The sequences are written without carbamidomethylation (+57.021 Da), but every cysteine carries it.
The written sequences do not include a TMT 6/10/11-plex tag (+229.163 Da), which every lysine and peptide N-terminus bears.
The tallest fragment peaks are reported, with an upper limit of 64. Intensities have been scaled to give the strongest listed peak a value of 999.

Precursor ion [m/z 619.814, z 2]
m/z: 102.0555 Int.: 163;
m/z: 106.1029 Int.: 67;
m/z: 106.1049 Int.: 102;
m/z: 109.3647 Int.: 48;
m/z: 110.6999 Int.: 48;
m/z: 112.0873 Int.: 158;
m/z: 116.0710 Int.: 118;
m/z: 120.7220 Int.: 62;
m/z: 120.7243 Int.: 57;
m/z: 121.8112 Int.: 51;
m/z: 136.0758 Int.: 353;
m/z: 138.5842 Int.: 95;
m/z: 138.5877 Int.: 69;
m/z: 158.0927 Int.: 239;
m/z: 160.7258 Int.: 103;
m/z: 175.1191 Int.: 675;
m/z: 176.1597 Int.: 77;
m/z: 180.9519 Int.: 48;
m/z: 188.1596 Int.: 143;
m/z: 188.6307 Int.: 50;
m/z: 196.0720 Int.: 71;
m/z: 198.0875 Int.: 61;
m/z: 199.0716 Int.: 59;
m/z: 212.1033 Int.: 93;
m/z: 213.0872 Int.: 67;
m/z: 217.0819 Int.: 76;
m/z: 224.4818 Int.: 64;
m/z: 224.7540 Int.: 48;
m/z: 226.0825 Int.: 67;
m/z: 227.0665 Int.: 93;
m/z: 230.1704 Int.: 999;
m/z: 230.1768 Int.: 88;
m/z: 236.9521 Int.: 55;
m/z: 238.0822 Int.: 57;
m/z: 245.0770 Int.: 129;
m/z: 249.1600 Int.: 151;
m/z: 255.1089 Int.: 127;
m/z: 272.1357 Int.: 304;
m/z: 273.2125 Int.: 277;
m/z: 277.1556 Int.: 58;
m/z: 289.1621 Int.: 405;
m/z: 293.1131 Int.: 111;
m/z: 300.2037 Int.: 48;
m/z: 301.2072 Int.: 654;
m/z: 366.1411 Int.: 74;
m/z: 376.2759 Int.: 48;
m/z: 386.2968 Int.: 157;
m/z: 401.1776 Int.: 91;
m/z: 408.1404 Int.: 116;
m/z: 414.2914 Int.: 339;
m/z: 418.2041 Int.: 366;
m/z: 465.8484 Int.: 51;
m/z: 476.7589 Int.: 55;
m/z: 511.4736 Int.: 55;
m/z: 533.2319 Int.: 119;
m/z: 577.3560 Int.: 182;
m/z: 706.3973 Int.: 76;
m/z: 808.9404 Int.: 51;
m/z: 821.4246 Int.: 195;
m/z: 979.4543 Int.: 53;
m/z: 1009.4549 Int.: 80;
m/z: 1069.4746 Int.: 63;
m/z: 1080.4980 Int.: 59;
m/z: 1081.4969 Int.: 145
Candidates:
#1 ALYEDENR (99%)
Elemental formula: C50[13C]4H84N13[15N]O19
Calculated monoisotopic mass: 1237.6142 Da
Explained intensity: 70%
Bonds covered: 7 of 7
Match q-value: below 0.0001
Order not shown by the fragments: none
Annotated peaks: y1 = 175.1191; y2 = 289.1621; y3 = 418.2041; y4 = 533.2319; b1 = 301.2072; b2 = 414.2914; b3 = 577.3560; b4 = 706.3973; b5 = 821.4246; y1-NH3 = 158.0927; y2-NH3 = 272.1357; y3-NH3 = 401.1776; a1 = 273.2125; a2 = 386.2968; int ED-CO = 217.0819; int ED-H2O = 227.0665; int ED = 245.0770; int LY-CO = 249.1600; int LY = 277.1556; int YE = 293.1131; int YED = 408.1404; immonium E = 102.0555; immonium R-NH3 = 112.0873; immonium Y = 136.0758; intact tag = 230.1704

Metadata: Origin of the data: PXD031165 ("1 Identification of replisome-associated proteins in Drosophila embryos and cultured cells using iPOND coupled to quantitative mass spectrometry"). The sample comes from Drosophila melanogaster. The sample: material: whole embryos; time: 3-5 h after egg laying (post-MZT); extract: iPOND streptavidin pull-down of EdU-labelled nascent chromatin; multiplexed conditions: EdU pulse and thymidine chase replicates. The sample was digested using trypsin. For these spectra the fragmentation method was HCD.